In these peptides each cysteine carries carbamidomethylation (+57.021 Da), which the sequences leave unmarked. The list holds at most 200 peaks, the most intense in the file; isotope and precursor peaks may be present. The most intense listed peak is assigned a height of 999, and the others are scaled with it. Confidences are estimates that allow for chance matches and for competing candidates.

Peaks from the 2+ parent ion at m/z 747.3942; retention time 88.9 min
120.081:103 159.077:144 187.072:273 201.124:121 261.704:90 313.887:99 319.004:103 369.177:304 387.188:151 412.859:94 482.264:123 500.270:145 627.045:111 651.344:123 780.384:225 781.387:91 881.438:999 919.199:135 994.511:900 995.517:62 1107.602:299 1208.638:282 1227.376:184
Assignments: 651.344 (y5), 780.384 (y6), 881.438 (y7), 994.511 (y8), 1107.602 (y9), 1208.638 (y10), 187.072 (b2), 387.188 (b4), 500.270 (b5), 369.177 (b4-H2O), 482.264 (b5-H2O), 159.077 (a2), 201.124 (VT internal), 120.081 (imm. F), 781.387 (y6 isotope), 995.517 (y8 isotope)
Proposed peptide: DAVTLLTELESRF
Est. probability: 0.99
Modifications: none; Formula: C66H108N16O23; Error: -2.3 ppm; Explained intensity: 84%; Protein match: Transaldolase (TAL1, Q5A017); Protein positions: 311-323; Observed mass: 1492.774 Da; Residues whose order the peaks leave open: D1-A2, L9-F13

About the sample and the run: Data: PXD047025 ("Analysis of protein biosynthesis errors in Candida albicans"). Species of origin: Candida albicans. Experimental condition: strain: T0; genotype: wild type; material: cells; medium: YPD; time: exponential phase (OD 1.0-1.5). The protease used was trypsin. The instrument in this experiment was Q Exactive.